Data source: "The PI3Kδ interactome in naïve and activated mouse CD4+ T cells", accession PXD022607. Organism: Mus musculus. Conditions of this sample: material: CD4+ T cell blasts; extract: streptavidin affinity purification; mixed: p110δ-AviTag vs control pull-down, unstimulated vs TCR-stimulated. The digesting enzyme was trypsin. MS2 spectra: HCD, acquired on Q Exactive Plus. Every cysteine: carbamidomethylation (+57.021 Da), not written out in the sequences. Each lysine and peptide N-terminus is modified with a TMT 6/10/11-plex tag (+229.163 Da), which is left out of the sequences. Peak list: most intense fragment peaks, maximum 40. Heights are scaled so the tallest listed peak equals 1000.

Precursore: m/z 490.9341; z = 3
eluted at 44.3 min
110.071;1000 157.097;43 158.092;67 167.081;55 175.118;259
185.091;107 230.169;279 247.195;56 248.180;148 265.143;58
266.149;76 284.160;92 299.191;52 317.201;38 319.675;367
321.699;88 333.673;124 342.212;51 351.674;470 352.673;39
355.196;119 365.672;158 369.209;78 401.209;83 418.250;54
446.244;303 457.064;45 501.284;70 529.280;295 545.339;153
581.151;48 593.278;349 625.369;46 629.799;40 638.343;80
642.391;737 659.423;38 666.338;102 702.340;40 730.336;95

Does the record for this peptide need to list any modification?
Yes. To be listed: oxidation on M3.

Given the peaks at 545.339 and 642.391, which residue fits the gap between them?
Peak-to-peak difference 97.052; matches proline (P), residue mass 97.053.

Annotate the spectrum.
110.071 [immonium H] | 157.097 [internal PS-CO] | 158.092 [y1-NH3] | 167.081 [internal PS-H2O] | 175.118 [y1] | 185.091 [internal PS] | 230.169 [tag ion] | 266.149 [internal VPS-H2O] | 284.160 [internal VPS] | 317.201 [b1] | 321.699 [y6²⁺] | 342.212 [y3-NH3] | 355.196 [internal PSVA] | 365.672 [b4²⁺] | 418.250 [a2] | 446.244 [b2] | 529.280 [b3-CH4SO] | 545.339 [y5] | 593.278 [b3] | 625.369 [y6-NH3] | 642.391 [y6] | 666.338 [b4-CH4SO] | 702.340 [a4] | 730.336 [b4]

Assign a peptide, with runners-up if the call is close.
SEM[Oxidation]HVPSVALR
Confidence in the match: 99%
Alternatives: none close

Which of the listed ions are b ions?
b1, b2, b3 and b4.

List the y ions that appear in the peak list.
y1, y5 and y6.

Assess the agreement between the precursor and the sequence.
Expected m/z 490.9361; deviation -4.0 ppm.